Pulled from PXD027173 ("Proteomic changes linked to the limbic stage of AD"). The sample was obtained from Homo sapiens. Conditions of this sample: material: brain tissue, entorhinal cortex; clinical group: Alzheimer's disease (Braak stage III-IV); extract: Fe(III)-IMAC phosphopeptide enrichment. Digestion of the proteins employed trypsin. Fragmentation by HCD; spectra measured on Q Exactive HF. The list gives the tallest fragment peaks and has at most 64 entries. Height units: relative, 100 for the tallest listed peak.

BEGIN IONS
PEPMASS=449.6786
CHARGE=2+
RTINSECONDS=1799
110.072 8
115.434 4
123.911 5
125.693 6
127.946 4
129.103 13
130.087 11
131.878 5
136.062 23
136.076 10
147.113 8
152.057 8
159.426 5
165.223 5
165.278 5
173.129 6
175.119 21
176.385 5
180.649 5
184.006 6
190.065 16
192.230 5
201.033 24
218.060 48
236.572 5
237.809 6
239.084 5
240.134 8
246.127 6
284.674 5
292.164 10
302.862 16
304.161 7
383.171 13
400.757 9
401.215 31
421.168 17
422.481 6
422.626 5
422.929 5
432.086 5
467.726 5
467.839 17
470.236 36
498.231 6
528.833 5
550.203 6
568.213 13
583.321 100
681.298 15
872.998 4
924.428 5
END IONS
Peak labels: 175.119 y1; 304.161 y2; 401.215 y3; 568.213 y4; 681.298 y5; 421.168 y6++; 218.060 b2; 470.236 y4-H3PO4; 550.203 y4-H2O; 583.321 y5-H3PO4; 292.164 y5-H3PO4++; 190.065 a2
Potential peptides:
* GC[Carbamidomethyl]LS[Phospho]PER: 99%
Molecular formula: C32H56N11O15PS
Theoretical neutral mass: 897.3416 Da
Mass error: +1.2 ppm
Backbone bonds with an ion: 6 of 6
Protein match: Stomatin-like protein 1 (STOML1, Q9UBI4)
Order not fixed by the main ion series: none